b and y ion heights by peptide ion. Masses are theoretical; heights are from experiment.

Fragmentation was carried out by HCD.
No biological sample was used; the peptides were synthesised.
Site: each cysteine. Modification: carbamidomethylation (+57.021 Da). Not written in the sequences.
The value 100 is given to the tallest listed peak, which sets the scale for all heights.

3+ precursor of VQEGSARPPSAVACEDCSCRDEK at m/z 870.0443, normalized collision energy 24
228.134[35] (b2)
276.155[56] (y2)
357.177[12] (b3)
477.692[42] (y7++)
535.206[6] (y8++)
590.309[10] (b12++)
625.828[8] (b13++)
679.742[9] (y10++)
715.261[11] (y11++)
728.369[11] (b7)
770.365[7] (b15++)
794.346[18] (y6)
940.882[14] (y16++)
954.377[8] (y7)
1069.404[9] (y8)
1097.967[8] (y19++)
1126.478[24] (y20++)
1166.989[100] (b21++)
1179.612[10] (b12)
1190.999[73] (y21++)
1198.446[10] (y9)
1231.510[13] (b22++)
1250.649[8] (b13)
1429.514[12] (y11)
1654.749[13] (b16)

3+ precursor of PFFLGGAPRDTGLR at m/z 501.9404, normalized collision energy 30
175.119[6] (y1)
245.128[24] (b2)
288.203[1] (y2)
392.197[9] (b3)
407.730[1] (y7++)
443.249[1] (y8++)
446.272[13] (y4)
471.759[4] (y9++)
472.261[2] (b9++)
500.270[37] (y10++)
505.281[1] (b4)
556.812[37] (y11++)
561.299[1] (y5)
619.324[1] (b6)
630.346[100] (y12++)
665.351[1] (b13++)
703.881[56] (y13++)

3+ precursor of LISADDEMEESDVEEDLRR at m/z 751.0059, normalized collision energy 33
175.119[16] (y1)
227.175[10] (b2)
444.304[10] (y3)
458.746[4] (y7++)
559.775[6] (y9++)
624.297[7] (y10++)
688.374[2] (y5)
688.818[5] (y11++)
754.338[13] (y12++)
818.860[19] (y13++)
876.373[22] (y14++)
916.485[8] (y7)
933.887[18] (y15++)
969.405[12] (y16++)
1004.424[9] (b9)
1012.921[100] (y17++)
1069.463[8] (y18++)

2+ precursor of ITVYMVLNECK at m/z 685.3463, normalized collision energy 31
147.113[6] (y1)
215.139[44] (b2)
307.143[34] (y2)
314.207[7] (b3)
436.186[16] (y3)
447.215[1] (y7++)
528.746[2] (y8++)
550.229[49] (y4)
608.311[3] (b5)
663.313[64] (y5)
707.380[2] (b6)
762.381[63] (y6)
893.422[77] (y7)
1056.485[100] (y8)
1155.554[51] (y9)
1256.601[20] (y10)

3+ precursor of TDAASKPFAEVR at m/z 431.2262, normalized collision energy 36
175.119[24] (y1)
217.082[24] (b2)
274.187[30] (y2)
288.119[6] (b3)
359.698[6] (y6++)
403.230[3] (y3)
423.745[1] (y7++)
474.267[11] (y4)
502.780[1] (y9++)
621.336[15] (y5)
718.388[100] (y6)
846.483[4] (y7)
933.515[7] (y8)
1004.552[1] (y9)

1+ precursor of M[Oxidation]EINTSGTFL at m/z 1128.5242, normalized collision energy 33
277.085[87] (b2)
279.170[14] (y2)
390.169[100] (b3)
504.212[21] (b4)
524.271[1] (y5)
605.260[12] (b5)
625.319[2] (y6)
692.292[2] (b6)
739.362[2] (y7)
749.313[2] (b7)
850.361[1] (b8)

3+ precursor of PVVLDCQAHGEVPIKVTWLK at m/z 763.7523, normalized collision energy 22
147.113[11] (y1)
197.128[100] (b2)
296.197[65] (b3)
409.281[21] (b4)
492.816[20] (y8++)
524.308[12] (b5)
542.350[19] (y9++)
603.782[23] (b11++)
653.316[38] (b12++)
703.911[8] (y12++)
883.475[20] (y15++)
940.988[22] (y16++)
984.624[19] (y8)
997.530[41] (y17++)
1047.064[59] (y18++)
1096.598[8] (y19++)
1206.557[8] (b11)

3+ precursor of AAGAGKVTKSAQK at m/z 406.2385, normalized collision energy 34
143.081[47] (b2)
147.113[44] (y1)
200.103[13] (b3)
275.171[8] (y2)
346.208[9] (y3)
381.229[3] (y7++)
433.241[27] (y4)
436.253[2] (b10++)
445.277[11] (y8++)
456.257[3] (b6)
473.788[40] (y9++)
509.306[29] (y10++)
537.817[100] (y11++)
561.336[11] (y5)
573.336[43] (y12++)
662.383[41] (y6)
761.452[45] (y7)
889.547[3] (y8)
946.568[9] (y9)

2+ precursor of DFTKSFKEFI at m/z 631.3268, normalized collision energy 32
132.102[38] (y1)
263.103[85] (b2)
279.170[100] (y2)
364.150[27] (b3)
408.213[3] (y3)
427.724[1] (b7++)
449.755[13] (y7++)
492.245[63] (b4)
500.279[27] (y8++)
536.308[17] (y4)
565.779[34] (b9++)
573.813[17] (y9++)
579.277[13] (b5)
683.376[8] (y5)
726.346[9] (b6)
770.408[25] (y6)
854.441[7] (b7)
898.503[17] (y7)
983.483[13] (b8)
999.551[14] (y8)
1130.552[3] (b9)

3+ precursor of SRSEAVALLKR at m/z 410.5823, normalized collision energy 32
175.119[49] (y1)
208.653[4] (y3++)
230.611[1] (b4++)
244.140[2] (b2)
265.195[11] (y4++)
266.130[3] (b5++)
300.713[11] (y5++)
303.214[22] (y2)
315.664[1] (b6++)
331.172[1] (b3)
350.247[3] (y6++)
351.182[2] (b7++)
416.298[64] (y3)
460.215[34] (b4)
464.267[1] (b9++)
529.382[48] (y4)
531.252[100] (b5)
600.419[72] (y5)
630.321[47] (b6)
699.488[5] (y6)
701.358[37] (b7)
814.442[7] (b8)

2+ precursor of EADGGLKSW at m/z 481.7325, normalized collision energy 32
201.087[26] (b2)
205.097[48] (y1)
267.158[4] (y4++)
292.129[49] (y2)
295.668[7] (y5++)
324.179[8] (y6++)
379.688[4] (b8++)
381.693[19] (y7++)
417.211[6] (y8++)
420.224[100] (y3)
533.308[35] (y4)
590.330[60] (y5)
647.351[71] (y6)
762.378[69] (y7)
833.415[14] (y8)

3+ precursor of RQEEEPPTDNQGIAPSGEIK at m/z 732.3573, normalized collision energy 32
147.113[6] (y1)
260.197[8] (y2)
285.167[2] (b2)
315.676[5] (y6++)
336.651[2] (b5++)
351.195[2] (y7++)
385.177[2] (b6++)
414.210[4] (b3)
433.704[1] (b7++)
446.261[3] (y4)
533.293[5] (y5)
543.252[13] (b4)
598.763[4] (b10++)
630.346[52] (y6)
662.792[13] (b11++)
672.295[100] (b5)
691.303[18] (b12++)
701.383[57] (y7)
747.845[4] (b13++)
762.389[17] (y15++)
769.348[14] (b6)
783.363[3] (b14++)
814.467[12] (y8)
871.488[42] (y9)
967.448[13] (b8)
968.438[6] (b18++)
999.547[2] (y10)
1082.475[14] (b9)
1113.590[3] (y11)
1196.518[7] (b10)
1228.617[2] (y12)
1381.598[5] (b12)
1494.682[1] (b13)

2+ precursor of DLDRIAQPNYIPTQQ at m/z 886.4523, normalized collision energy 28
147.076[8] (y1)
229.118[1] (b2)
275.135[12] (y2)
376.183[6] (y3)
473.235[100] (y4)
500.246[2] (b4)
512.265[2] (b9++)
586.320[8] (y5)
593.796[6] (b10++)
613.330[2] (b5)
650.338[1] (b11++)
684.367[7] (b6)
749.383[1] (y6)
749.388[1] (b13++)
812.426[34] (b7)
813.418[7] (b14++)
909.479[1] (b8)
960.479[8] (y8)
1023.522[3] (b9)
1088.537[1] (y9)
1159.574[1] (y10)
1186.585[13] (b10)
1272.658[7] (y11)
1299.669[55] (b11)
1497.770[1] (b13)

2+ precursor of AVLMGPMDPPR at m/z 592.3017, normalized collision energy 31
171.113[32] (b2)
175.119[13] (y1)
272.172[1] (y2)
284.197[31] (b3)
356.676[12] (y6++)
369.224[100] (y3)
385.187[9] (y7++)
450.707[3] (y8++)
484.251[6] (y4)
615.292[2] (y5)
712.345[23] (y6)
769.366[77] (y7)
900.407[36] (y8)
1013.491[18] (y9)